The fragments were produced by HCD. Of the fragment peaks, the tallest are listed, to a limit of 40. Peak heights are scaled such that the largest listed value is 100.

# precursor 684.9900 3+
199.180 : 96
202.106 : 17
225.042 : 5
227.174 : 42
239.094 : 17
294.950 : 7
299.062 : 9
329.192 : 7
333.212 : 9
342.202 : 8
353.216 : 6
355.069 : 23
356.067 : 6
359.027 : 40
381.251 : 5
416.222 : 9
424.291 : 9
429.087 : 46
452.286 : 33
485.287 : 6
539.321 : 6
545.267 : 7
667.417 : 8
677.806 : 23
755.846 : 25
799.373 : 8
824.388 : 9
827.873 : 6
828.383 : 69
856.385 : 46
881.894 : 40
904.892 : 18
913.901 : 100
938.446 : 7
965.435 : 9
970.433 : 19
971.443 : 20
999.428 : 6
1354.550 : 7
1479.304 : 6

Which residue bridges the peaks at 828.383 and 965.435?
Gap 137.052: histidine (H), residue mass 137.059.

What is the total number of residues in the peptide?
20 amino acid residues.

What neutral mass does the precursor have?
Neutral mass = 3 × (m/z − 1.00728) = 2051.948 Da.

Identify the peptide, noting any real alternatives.
- ILDGGSGVIM[+15.9949]EHPGEESPGR	99%

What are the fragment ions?
a2 199.180, b2 227.174, y3 329.192, b3 342.202, y4 416.222, y5 545.267, y12^2 677.806, y14^2 755.846, y15^2 799.373, y17-64^2 824.388, y16^2 827.873, y8 828.383, y17^2 856.385, y18-64^2 881.894, y18-18^2 904.892, y18^2 913.901, y19-64^2 938.446, y9 965.435, y19^2 970.433